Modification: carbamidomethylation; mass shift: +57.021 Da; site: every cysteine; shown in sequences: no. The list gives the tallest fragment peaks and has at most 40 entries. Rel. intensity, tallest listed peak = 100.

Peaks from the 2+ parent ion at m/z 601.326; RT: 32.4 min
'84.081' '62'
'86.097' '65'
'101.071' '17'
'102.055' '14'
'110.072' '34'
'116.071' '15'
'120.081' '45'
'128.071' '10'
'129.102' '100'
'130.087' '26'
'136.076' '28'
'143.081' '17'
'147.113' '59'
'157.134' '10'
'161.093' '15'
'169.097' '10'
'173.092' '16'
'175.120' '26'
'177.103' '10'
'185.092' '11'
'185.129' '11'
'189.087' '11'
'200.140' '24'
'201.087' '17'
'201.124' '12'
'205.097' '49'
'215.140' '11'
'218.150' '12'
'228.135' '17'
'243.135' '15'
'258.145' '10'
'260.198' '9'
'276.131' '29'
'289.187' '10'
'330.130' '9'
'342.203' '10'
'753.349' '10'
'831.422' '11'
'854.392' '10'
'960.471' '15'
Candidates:
1. KLEAEAAAEAAK (0.90)
Elemental formula: C51H88N14O19
Matched intensity: 47%
Bond coverage: 5 of 11
From protein: Serine/threonine-protein kinase PRP4 homolog (prpf-4, Q19727)
Observed mass: 1200.637 Da
Stretches of unproven order: K1-L2, A4-E9
Ion assignments: [(147.113, "y1"), (218.150, "y2"), (289.187, "y3"), (831.422, "y9"), (960.471, "y10"), (129.102, "y1-H2O"), (130.087, "y1-NH3"), (200.140, "y2-H2O"), (201.124, "y2-NH3"), (330.130, "internal-EAE"), (84.081, "immonium K-NH3"), (86.097, "immonium L/I"), (102.055, "immonium E")]

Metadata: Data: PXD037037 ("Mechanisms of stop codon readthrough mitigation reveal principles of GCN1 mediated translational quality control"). Species in the dataset: Caenorhabditis elegans and Homo sapiens. The enzyme used for digestion was trypsin. Setup: Q Exactive HF, HCD.